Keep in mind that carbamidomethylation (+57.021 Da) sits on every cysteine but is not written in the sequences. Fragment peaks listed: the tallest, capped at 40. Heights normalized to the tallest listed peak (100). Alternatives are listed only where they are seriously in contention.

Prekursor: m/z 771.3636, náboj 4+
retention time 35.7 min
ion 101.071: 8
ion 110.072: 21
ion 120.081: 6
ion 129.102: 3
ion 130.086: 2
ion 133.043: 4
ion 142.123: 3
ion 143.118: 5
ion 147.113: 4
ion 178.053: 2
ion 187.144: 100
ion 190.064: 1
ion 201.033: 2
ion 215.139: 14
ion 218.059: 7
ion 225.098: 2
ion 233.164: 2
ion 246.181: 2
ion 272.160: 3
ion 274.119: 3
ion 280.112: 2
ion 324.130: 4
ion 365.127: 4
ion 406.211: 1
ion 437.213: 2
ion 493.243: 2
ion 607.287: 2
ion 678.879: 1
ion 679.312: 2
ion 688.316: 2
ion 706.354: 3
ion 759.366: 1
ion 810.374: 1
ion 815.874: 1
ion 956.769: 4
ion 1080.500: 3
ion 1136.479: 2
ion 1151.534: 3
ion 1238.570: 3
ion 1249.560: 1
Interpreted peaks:
mz,ion
147.113,y1+
246.181,y2+
406.211,y3+
493.243,y4+
607.287,y5+
706.354,y6+
1080.500,y10+
1151.534,y11+
1238.570,y12+
688.316,y13++
810.374,y15++
759.366,y21+++
956.769,y26+++
215.139,b2+
272.160,b3+
129.102,y1-H2O+
130.086,y1-NH3+
679.312,y13-H2O++
187.144,a2+
190.064,internal GC-CO
218.059,internal GC
225.098,internal HS
365.127,internal GCF
110.072,imm(H)
120.081,imm(F)
133.043,imm(C(cam))
Possible sequences:
1. TLGCFIDTGNRDLPFHSAGTTDVNSCVK, 99%
Mass error: -1.0 ppm; Matched intensity: 84%; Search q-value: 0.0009; Order not shown by the fragments: T1-L2, C4-D7, T8-L13, P14-F15, G19-D22

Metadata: Source species: Macrostomum lignano. Experimental condition: strain: DV1; material: adhesive footprints. Digestion enzyme: trypsin. Acquired on Q Exactive with HCD.